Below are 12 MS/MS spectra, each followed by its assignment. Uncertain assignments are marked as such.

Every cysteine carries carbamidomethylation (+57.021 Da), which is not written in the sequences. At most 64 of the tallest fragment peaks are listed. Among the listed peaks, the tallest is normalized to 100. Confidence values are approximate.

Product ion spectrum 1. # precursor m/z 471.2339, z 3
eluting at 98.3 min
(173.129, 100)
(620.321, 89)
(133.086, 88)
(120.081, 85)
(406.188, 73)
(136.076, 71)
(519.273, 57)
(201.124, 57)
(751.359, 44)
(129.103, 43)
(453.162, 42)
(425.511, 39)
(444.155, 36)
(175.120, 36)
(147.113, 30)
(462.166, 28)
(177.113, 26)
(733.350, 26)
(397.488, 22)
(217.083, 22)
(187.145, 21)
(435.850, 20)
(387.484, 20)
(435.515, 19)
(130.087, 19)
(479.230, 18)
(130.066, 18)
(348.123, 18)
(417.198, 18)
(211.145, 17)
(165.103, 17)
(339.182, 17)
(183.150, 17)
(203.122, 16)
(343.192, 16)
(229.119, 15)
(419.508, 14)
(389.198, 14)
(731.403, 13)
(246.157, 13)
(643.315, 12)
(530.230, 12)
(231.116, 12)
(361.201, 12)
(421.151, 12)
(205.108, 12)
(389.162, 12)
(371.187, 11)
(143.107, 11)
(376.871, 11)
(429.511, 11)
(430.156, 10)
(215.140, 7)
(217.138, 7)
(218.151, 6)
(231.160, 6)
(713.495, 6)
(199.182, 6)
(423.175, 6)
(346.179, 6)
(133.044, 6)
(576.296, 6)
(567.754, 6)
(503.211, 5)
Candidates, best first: {"TVTDMLMTICAR": "highly likely, 90%"}
Elemental formula: C57H102N16O19S3
Intensity explained: 37%
From protein: Talin-1 (TLN1, Q9Y490)
Matched peaks: 175.120 [y1]; 246.157 [y2]; 406.188 [y3]; 519.273 [y4]; 620.321 [y5]; 751.359 [y6]; 201.124 [b2]; 417.198 [b4]; 389.162 [y3-NH3]; 733.350 [y6-H2O]; 530.230 [b5-H2O]; 643.315 [b6-H2O]; 173.129 [a2]; 346.179 [LMT internal]; 348.123 [TDM internal]; 133.044 [Imm-C(cam)]

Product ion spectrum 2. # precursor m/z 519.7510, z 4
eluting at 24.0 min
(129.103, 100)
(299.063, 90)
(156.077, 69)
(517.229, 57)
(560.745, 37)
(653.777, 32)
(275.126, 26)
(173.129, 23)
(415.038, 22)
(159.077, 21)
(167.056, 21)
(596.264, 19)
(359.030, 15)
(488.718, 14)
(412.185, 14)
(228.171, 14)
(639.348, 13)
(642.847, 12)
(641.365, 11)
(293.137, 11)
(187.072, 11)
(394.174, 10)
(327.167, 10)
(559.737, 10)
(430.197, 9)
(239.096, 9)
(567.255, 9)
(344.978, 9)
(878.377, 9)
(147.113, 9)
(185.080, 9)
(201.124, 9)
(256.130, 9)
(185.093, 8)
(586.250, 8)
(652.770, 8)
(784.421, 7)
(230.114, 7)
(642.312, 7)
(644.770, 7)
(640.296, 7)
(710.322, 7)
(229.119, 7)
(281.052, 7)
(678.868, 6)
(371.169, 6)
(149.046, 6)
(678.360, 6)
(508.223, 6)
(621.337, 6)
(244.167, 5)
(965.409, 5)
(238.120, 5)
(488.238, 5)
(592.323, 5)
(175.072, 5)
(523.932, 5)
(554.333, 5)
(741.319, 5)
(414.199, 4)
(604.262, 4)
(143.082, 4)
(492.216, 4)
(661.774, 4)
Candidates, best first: no reliable match

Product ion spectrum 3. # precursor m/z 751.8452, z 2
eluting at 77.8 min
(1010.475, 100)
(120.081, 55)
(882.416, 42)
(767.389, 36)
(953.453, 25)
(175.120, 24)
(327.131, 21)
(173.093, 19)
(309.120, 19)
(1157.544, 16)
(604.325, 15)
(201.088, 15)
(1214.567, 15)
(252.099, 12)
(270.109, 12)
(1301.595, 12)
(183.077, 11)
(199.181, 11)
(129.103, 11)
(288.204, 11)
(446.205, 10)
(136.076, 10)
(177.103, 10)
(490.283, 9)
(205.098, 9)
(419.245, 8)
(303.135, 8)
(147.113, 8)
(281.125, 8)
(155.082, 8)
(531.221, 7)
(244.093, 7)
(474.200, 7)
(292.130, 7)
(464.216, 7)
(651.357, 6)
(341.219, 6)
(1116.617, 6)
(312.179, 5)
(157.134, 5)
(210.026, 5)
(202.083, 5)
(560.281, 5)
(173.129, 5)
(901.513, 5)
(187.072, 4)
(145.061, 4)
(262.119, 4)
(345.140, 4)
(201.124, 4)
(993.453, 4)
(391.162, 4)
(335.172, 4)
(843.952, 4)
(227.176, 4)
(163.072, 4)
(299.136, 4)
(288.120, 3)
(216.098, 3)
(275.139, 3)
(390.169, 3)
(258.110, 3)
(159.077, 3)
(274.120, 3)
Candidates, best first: unknown

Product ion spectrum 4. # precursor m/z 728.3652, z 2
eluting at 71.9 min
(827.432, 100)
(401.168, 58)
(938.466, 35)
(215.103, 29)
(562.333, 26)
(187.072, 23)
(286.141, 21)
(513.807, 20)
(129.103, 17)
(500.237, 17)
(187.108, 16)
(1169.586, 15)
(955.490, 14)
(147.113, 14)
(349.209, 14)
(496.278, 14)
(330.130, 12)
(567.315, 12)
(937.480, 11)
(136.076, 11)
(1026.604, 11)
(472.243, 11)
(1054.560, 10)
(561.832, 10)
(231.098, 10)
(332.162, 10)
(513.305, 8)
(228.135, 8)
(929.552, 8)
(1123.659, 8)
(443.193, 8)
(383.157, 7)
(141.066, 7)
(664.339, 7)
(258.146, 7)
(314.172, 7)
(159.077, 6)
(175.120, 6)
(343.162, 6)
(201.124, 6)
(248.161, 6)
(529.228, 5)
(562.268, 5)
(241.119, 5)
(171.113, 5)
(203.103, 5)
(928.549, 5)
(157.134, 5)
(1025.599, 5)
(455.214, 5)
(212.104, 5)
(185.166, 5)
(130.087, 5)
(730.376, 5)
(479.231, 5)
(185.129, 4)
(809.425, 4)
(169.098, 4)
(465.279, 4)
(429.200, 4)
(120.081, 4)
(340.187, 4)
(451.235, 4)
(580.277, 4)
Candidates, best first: no reliable match

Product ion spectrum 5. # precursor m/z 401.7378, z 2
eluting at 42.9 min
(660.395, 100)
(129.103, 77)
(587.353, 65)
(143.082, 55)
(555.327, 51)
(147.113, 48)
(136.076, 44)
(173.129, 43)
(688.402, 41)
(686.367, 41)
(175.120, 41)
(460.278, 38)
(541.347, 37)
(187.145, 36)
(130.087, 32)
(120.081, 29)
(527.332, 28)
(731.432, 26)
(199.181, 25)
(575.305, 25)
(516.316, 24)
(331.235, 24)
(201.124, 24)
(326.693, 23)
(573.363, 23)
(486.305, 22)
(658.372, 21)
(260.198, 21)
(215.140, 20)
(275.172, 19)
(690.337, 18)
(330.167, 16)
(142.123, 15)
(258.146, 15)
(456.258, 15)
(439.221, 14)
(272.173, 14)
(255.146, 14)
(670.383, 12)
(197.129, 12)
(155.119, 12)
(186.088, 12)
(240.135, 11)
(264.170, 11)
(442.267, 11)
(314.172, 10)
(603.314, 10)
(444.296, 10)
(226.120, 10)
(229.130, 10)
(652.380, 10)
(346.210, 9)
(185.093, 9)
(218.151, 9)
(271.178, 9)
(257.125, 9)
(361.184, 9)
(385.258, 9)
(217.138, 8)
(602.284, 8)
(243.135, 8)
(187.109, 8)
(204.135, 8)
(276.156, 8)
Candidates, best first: {"TLQEALK": "highly likely, 85%"}
Elemental formula: C35H63N9O12
Intensity explained: 22%
Matched peaks: 147.113 [y1]; 260.198 [y2]; 331.235 [y3]; 460.278 [y4]; 215.140 [b2]; 129.103 [y1-H2O]; 130.087 [y1-NH3]; 442.267 [y4-H2O]; 197.129 [b2-H2O]; 187.145 [a2]

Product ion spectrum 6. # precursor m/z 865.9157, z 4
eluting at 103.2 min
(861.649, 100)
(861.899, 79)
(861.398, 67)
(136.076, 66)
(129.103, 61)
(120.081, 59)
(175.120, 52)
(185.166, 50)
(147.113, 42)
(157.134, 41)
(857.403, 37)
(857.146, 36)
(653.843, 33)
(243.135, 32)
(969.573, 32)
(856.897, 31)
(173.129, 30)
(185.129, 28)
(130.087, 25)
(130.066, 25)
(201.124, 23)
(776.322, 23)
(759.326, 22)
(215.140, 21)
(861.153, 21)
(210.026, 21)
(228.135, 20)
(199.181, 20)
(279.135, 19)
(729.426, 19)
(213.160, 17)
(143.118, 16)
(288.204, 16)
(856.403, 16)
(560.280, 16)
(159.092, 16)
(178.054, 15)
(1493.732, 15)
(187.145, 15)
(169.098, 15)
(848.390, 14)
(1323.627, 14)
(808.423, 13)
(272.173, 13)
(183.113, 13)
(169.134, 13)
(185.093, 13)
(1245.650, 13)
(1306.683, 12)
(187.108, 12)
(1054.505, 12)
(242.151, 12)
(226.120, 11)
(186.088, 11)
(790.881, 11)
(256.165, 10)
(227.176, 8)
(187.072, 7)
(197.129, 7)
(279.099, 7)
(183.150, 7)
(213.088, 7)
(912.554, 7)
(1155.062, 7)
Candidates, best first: no confident match

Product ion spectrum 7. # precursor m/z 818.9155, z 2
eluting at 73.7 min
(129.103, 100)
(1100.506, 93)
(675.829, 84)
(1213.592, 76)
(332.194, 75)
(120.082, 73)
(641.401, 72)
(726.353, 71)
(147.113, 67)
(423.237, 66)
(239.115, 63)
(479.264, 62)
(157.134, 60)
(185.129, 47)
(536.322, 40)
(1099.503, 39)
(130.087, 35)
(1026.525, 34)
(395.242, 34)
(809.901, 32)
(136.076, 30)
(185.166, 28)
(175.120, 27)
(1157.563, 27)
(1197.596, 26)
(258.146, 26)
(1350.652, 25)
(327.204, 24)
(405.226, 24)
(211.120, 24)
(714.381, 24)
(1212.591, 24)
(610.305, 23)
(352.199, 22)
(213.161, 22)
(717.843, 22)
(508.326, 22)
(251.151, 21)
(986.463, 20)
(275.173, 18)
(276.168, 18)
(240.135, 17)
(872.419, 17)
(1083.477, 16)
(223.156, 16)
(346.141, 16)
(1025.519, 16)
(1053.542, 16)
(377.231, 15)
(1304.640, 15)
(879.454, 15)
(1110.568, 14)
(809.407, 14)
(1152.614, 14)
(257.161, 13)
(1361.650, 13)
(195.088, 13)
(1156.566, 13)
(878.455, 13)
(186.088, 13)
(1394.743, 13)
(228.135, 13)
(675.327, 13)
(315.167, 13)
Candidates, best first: not identified

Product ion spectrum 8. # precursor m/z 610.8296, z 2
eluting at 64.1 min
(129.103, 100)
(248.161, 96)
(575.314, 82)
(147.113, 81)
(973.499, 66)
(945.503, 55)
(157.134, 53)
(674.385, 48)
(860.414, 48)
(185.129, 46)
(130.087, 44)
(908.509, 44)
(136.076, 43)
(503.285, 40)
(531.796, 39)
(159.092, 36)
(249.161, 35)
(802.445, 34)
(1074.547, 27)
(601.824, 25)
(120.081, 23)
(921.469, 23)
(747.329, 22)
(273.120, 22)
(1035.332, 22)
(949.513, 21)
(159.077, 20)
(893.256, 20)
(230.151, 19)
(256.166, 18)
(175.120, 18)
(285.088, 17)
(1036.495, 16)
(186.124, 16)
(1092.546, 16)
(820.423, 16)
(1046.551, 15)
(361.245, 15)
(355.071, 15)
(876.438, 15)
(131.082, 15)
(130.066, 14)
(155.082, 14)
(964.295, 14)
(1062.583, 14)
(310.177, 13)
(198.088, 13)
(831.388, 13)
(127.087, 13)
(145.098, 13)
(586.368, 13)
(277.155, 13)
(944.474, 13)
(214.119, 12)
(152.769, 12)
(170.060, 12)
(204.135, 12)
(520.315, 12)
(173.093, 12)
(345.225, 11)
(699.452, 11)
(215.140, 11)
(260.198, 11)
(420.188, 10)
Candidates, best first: not identified

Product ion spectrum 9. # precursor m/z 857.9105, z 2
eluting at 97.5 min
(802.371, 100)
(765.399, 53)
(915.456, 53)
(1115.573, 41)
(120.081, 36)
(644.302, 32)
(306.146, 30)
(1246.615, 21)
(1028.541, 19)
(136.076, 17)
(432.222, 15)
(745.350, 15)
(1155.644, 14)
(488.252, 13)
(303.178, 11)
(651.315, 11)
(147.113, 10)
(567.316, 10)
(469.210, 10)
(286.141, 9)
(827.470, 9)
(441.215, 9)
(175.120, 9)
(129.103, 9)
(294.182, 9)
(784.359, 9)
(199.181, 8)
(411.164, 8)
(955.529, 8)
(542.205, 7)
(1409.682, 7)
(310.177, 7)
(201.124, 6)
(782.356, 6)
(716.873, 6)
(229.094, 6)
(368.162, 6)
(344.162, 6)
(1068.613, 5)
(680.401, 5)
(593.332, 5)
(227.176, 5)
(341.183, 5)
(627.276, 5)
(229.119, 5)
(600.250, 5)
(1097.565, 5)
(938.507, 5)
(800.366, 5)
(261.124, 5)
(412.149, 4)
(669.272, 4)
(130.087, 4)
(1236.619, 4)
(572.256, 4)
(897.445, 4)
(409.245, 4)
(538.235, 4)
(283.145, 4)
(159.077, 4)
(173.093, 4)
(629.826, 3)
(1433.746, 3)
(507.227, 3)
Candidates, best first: unknown

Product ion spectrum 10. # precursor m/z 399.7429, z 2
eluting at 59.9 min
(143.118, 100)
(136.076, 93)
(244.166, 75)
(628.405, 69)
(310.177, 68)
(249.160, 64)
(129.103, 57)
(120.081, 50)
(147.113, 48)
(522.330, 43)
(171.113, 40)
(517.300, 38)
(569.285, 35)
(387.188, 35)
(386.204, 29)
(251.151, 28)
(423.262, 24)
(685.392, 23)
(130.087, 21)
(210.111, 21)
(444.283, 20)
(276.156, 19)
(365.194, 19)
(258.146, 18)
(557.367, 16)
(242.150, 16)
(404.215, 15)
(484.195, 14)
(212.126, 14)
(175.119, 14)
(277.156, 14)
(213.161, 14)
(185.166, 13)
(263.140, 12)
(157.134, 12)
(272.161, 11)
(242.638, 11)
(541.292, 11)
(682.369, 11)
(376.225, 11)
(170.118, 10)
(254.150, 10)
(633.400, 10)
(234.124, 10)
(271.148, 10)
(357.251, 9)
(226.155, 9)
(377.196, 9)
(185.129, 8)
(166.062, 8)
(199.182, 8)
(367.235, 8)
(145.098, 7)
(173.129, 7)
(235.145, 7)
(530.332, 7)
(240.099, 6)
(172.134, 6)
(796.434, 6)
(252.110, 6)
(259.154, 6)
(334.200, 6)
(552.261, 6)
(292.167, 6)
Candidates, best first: {"IPAIQEK": "highly likely, 85%"}
Elemental formula: C36H63N9O11
Intensity explained: 22%
Matched peaks: 147.113 [y1]; 276.156 [y2]; 404.215 [y3]; 517.300 [y4]; 259.154 [y4^2]; 685.392 [y6]; 129.103 [y1-H2O]; 130.087 [y1-NH3]; 258.146 [y2-H2O]; 386.204 [y3-H2O]; 387.188 [y3-NH3]

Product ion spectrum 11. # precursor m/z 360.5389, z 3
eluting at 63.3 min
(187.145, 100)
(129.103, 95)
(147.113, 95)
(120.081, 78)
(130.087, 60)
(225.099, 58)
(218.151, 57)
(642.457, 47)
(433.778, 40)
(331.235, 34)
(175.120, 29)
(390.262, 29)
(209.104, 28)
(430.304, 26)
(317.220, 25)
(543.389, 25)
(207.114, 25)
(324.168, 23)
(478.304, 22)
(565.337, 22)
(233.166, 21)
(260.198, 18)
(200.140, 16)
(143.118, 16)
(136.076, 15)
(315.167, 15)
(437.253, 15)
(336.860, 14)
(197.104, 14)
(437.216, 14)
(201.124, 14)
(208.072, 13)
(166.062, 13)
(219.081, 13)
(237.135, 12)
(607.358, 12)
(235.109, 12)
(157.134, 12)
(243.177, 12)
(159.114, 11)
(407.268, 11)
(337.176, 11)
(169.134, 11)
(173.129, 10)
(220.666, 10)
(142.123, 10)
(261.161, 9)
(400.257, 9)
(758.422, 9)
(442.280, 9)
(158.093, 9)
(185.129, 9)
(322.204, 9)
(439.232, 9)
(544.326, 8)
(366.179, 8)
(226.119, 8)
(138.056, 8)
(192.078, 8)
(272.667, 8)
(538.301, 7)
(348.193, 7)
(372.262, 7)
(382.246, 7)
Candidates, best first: {"M(+15.99)AARVGAFLK": "more likely than not, 65%"}
Matched peaks: 147.113 [y1]; 260.198 [y2]; 407.268 [y3]; 478.304 [y4]; 219.081 [b2]; 337.176 [b7^2]; 129.103 [y1-H2O]; 130.087 [y1-NH3]; 226.119 [b3-CH4SO]; 120.081 [Imm-F]

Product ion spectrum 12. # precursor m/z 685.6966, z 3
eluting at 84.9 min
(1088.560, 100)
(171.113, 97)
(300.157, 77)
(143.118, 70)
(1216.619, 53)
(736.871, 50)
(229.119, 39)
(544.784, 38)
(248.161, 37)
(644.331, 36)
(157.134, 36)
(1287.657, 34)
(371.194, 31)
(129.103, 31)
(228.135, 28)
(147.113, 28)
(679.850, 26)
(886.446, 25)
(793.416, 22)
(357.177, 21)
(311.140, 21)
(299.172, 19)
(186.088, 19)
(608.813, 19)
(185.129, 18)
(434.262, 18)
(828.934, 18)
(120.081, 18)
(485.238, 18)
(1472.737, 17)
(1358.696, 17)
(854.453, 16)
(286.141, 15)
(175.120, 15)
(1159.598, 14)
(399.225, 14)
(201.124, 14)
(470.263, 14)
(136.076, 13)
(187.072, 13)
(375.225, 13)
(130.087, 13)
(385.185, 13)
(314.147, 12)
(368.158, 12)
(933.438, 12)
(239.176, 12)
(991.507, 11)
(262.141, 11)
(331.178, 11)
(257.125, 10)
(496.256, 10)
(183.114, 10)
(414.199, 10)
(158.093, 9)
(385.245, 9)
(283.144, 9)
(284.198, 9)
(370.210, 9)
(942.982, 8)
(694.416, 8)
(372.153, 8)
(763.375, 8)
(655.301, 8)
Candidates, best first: not identified

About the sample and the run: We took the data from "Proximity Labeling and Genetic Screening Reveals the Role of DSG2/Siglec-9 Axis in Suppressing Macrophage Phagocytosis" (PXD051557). Sample organism: Homo sapiens. Recorded for this sample: strain: A375 melanoma cell line; material: cells; extract: streptavidin enrichment of biotinylated proteins. Protease: trypsin. Recorded with HCD fragmentation (instrument: Q Exactive).